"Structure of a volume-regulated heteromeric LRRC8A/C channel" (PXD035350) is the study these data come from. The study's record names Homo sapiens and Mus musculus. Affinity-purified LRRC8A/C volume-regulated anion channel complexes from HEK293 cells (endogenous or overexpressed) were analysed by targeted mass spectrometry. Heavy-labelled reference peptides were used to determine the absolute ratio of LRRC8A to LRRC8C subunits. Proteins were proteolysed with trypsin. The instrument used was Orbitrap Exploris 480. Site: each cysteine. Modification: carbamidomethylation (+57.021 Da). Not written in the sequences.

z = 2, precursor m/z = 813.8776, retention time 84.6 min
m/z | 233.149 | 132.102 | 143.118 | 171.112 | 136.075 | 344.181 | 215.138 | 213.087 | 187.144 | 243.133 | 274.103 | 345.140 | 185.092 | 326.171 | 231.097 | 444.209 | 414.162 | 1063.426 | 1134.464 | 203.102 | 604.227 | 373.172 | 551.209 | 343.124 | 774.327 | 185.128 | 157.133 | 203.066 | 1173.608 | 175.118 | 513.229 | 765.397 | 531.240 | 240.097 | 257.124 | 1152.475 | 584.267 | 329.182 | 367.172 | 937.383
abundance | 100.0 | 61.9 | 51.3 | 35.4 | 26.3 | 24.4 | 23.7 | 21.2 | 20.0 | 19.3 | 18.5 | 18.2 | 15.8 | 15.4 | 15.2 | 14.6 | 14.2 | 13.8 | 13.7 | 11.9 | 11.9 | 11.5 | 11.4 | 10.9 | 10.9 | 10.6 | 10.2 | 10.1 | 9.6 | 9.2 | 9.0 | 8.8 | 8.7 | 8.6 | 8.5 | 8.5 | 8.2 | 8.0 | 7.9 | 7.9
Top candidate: AVSDASAGDYGSAIETL
Conf.: 99%
Formula: C68H107N17O29; Bonds covered: 9 of 16; Peptide ends: one end was not made by the enzyme
What each peak is:
- 233.149: y2
- 132.102: y1
- 143.118: a2
- 171.112: b2
- 136.075: imm(Y)
- 344.181: y3-H2O
- 215.138: y2-H2O
- 213.087: internal ET-H2O
- 243.133: internal IE
- 274.103: internal SDA
- 345.140: internal DASA
- 231.097: internal ET
- 444.209: b5
- 1063.426: b12-H2O
- 1134.464: b13-H2O
- 203.102: internal ET-CO
- 373.172: b4
- 774.327: b9
- 185.128: internal AI
- 157.133: internal AI-CO
- 203.066: internal SD
- 513.229: b6-H2O
- 531.240: b6
- 1152.475: b13
- 584.267: b7-H2O
- 329.182: internal GSAI
- 937.383: b10